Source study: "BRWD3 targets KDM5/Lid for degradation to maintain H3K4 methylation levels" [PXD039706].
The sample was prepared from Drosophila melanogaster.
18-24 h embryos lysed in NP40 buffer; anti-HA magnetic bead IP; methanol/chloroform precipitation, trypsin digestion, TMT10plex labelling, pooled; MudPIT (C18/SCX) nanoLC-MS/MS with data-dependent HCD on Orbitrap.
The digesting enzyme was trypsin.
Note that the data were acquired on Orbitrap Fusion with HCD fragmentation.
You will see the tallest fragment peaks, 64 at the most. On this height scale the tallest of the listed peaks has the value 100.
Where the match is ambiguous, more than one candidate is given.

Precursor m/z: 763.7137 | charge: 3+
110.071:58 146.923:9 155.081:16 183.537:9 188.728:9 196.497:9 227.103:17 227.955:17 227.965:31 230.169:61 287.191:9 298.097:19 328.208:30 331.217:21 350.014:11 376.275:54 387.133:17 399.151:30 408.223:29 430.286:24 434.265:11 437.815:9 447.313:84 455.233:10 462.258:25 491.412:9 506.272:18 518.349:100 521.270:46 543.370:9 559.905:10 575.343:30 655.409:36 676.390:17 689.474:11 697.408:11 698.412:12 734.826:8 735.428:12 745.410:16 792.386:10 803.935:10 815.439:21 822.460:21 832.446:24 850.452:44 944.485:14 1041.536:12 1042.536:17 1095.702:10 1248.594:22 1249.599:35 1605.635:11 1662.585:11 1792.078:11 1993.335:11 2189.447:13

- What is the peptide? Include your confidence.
  [TMT6plex]-TMLTSSPGEDPEC[Carbamidomethyl]HAAK[TMT6plex] (secure)

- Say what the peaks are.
  m/z 518.349: y3+
m/z 447.313: y2+
m/z 230.169: cleaved tag
m/z 110.071: imm(H)
m/z 376.275: y1+
m/z 521.270: y7++
m/z 850.452: b6+
m/z 655.409: y4+
m/z 399.151: int. PGED
m/z 328.208: y4++
m/z 575.343: b3+
m/z 408.223: y5++
m/z 462.258: b2+
m/z 832.446: b6-H2O+
m/z 430.286: y2-NH3+
m/z 1248.594: b10+
m/z 815.439: y5+
m/z 822.460: a6+
m/z 331.217: b1+
m/z 298.097: int. C[Carbamidomethyl]H
m/z 227.103: int. PE
m/z 387.133: int. PEC[Carbamidomethyl]
m/z 676.390: b4+
m/z 155.081: int. PG
m/z 745.410: b5-H2O+
m/z 944.485: y6+
m/z 1041.536: y7+
m/z 434.265: a2+

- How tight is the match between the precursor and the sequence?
  Since the calculated m/z is 763.7134, the error works out to +0.4 ppm.